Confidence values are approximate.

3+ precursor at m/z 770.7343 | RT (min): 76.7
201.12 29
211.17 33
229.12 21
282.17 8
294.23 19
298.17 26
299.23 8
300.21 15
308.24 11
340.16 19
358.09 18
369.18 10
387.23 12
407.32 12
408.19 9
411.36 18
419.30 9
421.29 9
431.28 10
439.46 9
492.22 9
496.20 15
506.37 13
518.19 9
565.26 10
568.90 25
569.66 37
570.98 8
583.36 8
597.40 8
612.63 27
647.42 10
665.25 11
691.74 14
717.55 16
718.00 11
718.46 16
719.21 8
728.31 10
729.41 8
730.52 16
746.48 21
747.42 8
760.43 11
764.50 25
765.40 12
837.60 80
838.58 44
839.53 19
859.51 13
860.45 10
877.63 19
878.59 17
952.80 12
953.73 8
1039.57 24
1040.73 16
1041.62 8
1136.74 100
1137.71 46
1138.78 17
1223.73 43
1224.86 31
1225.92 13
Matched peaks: {"a2": 201.12, "b2-H2O": 211.17, "b2": 229.12, "y2": 294.23, "b3-H2O": 340.16, "b3": 358.09, "y3": 407.32, "y4": 506.37, "y10++": 568.90, "b6-H2O": 583.36, "y11++": 612.63, "y13++": 717.55, "b7-H2O": 746.48, "b7-H2O isotope": 747.42, "b7": 764.50, "b7 isotope": 765.40, "y7": 837.60, "y7 isotope": 838.58, "b8-H2O": 859.51, "b8": 877.63, "b18++ or y8": 952.80, "y9": 1039.57, "y9 isotope": 1040.73, "y10": 1136.74, "y10 isotope": 1137.71, "y11": 1223.73, "y11 isotope": 1224.86}
Rank 1: EVEVGSYLPLSPSDPSFVLFK
Est. probability: 99%
Competing matches: nothing close
Modifications: none
Elemental formula: C109H164N22O33
Calculated mass: 2309.1831 Da
Precursor mass error: -0.9 ppm
Intensity explained: 62%
Protein: PsbP domain-containing protein 6, chloroplastic (PPD6, Q9LXX5)
Location: 69-89
Protein's organism: Arabidopsis thaliana

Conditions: Sample source (organism): Arabidopsis thaliana. The peptides come from proteins digested with trypsin. Acquisition details: instrument Orbitrap Fusion, fragmentation HCD. Fragment tolerance: 0.5 m/z.